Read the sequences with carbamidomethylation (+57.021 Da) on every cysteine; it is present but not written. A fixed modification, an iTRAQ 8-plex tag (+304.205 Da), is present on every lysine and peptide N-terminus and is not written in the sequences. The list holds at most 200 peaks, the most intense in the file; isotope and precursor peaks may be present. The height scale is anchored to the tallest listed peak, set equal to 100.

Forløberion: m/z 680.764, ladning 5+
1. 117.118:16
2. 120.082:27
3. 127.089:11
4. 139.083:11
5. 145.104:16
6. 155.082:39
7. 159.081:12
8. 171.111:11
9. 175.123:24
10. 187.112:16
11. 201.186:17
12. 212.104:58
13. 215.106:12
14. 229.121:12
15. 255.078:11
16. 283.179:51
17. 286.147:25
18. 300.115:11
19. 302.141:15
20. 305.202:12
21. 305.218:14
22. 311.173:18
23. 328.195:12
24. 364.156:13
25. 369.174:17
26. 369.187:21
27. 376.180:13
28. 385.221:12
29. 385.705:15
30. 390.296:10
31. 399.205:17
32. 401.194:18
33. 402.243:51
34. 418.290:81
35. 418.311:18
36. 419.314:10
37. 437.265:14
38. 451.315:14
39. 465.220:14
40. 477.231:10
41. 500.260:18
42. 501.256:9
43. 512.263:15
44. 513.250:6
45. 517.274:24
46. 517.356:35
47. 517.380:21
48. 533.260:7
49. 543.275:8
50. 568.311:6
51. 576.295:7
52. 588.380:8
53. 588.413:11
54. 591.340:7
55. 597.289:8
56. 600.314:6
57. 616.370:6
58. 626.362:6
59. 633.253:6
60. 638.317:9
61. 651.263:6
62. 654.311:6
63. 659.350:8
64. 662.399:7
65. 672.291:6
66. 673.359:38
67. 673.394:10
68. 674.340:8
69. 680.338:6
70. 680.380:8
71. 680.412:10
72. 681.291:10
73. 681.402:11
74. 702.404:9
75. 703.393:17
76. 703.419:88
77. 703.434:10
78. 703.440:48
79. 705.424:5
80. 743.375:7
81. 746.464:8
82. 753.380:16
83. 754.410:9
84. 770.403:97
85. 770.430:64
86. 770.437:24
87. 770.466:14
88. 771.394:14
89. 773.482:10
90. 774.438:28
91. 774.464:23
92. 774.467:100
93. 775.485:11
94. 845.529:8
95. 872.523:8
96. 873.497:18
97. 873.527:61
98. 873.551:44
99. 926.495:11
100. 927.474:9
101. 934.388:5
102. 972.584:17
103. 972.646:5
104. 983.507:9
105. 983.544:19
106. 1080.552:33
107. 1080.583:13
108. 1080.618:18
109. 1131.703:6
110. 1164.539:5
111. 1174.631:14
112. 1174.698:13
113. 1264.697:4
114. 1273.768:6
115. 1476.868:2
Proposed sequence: IVADAVVSDVADTTFDLVALPGGVPGVDNLR
Chance of being right: 0.90
Molecular formula: C144[13C]7H247N38[15N]O49
Monoisotopic mass: 3398.8240 Da
Neutral mass: 3398.784 Da
Residues whose order the peaks leave open: S8-D16, L17-V18, A19-L20, G23-V24, G26-V27, N29-R31
Ion assignments: reporter ion 117.12, int. PGVD 369.17, y3-NH3 385.22, y7++ 385.71, a1 390.30, y3 402.24, b1 418.29, int. TFDL 477.23, y4 517.27, b2 517.36, b3 588.41, y6 673.36, y14-H2O++ 673.39, b4 703.43, a5 746.46, y7-NH3 753.38, y7 770.40, b5 774.47, a6 845.53, b6 873.53, y9 926.50, b7 972.58, y10 983.54, y11 1080.58, y13 1264.70, y15 1476.87

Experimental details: Organism of origin: Arachis hypogaea. Conditions of this sample: run type: fraction series; material: shell; extract: high-pH reversed-phase peptide fraction; itraq channels: mixed treatment conditions. Cleavage enzyme: trypsin. The peptides were measured on TripleTOF 5600.